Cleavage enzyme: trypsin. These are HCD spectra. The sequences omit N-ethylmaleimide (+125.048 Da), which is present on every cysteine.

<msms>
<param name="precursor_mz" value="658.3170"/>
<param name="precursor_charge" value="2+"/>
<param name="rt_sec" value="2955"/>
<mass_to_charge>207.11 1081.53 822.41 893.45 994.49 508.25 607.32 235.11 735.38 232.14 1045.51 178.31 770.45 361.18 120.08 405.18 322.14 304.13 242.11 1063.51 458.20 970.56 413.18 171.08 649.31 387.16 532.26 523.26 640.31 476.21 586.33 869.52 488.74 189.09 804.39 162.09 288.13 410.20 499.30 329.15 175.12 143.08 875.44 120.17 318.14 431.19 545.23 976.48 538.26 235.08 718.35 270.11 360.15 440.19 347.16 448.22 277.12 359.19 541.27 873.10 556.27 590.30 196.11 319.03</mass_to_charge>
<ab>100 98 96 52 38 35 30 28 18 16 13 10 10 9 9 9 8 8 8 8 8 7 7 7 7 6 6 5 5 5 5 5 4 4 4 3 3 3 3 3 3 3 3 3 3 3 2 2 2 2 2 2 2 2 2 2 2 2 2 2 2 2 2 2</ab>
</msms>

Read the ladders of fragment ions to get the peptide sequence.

Given a precursor m/z of 658.3170 and a charge of 2+, the neutral mass equals 1314.619 Da.

Reading the y ions from the C-terminus, with water plus a proton (19.018) as the start:
y1 175.12: +156.10 = R
y2 232.14: +57.02 = G
y3 361.18: +129.04 = E
y4 508.25: +147.07 = F
y5 607.32: +99.07 = V
y6 735.38: +128.06 = Q
y7 822.41: +87.03 = S
y8 893.45: +71.04 = A
y9 994.49: +101.04 = T
y10 1081.53: +87.04 = S
Intact peptide (MH+) less the final y ion: 234.10 = a gap that may be A + Y, or F + S, or H + P (this step gives no order)

From a start of one proton (1.007), the b ions read from the N-terminal end:
b2 235.11: +234.10 = a gap that may be A + Y, or F + S, or H + P (this step gives no order)
b3 322.14: +87.03 = S

What the steps support is <234.10>STASQVFEGR; they leave the rest open.

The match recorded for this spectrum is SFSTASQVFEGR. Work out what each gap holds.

234.10 Da is SF, whose residues add up to 234.100.
The peptide's calculated mass is 1314.620 Da.

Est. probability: 0.99
Identified fragments: a_2 (207.11); y_10 (1081.53); y_7 (822.41); y_8 (893.45); y_9 (994.49); y_4 (508.25); y_5 (607.32); b_2 (235.11); y_6 (735.38); y_2 (232.14); y_3 (361.18); imm F (120.08); b_4-H2O (405.18); b_3 (322.14); b_3-H2O (304.13); y_10-H2O (1063.51); internal ST-H2O (171.08); parent-H2O²⁺ (649.31); y_10-H2O²⁺ (532.26); b_5-H2O (476.21); y_9-H2O²⁺ (488.74); internal ST (189.09); y_7-H2O (804.39); y_1 (175.12); y_8-H2O (875.44); y_9-H2O (976.48); y_6-NH3 (718.35); internal FE (277.12); y_6-H2O²⁺ (359.19); y_10²⁺ (541.27); y_5-NH3 (590.30)